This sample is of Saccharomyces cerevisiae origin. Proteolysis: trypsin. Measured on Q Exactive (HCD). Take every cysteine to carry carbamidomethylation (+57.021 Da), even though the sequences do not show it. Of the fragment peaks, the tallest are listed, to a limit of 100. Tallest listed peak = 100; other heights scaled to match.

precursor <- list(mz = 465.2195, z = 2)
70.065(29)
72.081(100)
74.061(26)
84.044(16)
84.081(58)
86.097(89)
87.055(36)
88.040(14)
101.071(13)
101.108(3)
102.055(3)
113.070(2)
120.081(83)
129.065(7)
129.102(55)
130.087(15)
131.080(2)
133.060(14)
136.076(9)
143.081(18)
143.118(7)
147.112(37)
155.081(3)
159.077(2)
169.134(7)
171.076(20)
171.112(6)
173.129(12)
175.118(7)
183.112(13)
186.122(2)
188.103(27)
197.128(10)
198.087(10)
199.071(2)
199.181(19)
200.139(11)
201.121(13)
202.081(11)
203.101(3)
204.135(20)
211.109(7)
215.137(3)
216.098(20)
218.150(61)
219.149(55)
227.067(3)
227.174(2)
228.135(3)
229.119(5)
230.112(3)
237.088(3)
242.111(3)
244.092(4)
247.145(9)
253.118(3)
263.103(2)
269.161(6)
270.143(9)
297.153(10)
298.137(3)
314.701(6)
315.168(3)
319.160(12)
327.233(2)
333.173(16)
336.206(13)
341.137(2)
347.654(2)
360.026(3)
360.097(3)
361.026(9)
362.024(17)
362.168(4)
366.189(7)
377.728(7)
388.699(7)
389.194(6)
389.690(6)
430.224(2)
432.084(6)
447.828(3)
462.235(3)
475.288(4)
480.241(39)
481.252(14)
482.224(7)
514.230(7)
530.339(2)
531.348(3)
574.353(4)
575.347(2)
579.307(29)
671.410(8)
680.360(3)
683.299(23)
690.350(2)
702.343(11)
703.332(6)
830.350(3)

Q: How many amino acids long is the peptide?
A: Length: 8 residues.

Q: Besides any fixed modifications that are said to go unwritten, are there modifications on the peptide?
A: No, there is none to report.

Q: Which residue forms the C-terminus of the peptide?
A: Lysine, i.e. K.

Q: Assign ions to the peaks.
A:
| m/z | ion |
|---|---|
| 147.112 | y1 +K |
| 204.135 | y2 +G |
| 319.160 | y3 +D |
| 482.224 | y4 +Y |
| 683.299 | y6 +SN |
| 247.145 | b2 +VF |
| 129.102 | y1-H2O |
| 130.087 | y1-NH3 |
| 186.122 | y2-H2O |
| 219.149 | a2 |
| 72.081 | Imm-V |
| 84.081 | Imm-K-NH3 |
| 87.055 | Imm-N |
| 88.040 | Imm-D |
| 101.108 | Imm-K |
| 120.081 | Imm-F |
| 136.076 | Imm-Y |

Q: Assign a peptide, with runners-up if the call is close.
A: VFSNYDGK
Est. probability: 95%

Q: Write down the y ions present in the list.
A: y1, y2, y3, y4 and y6.

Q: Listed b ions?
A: b2.

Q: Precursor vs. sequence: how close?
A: From the calculated m/z, 465.2218, an error of -4.9 ppm follows.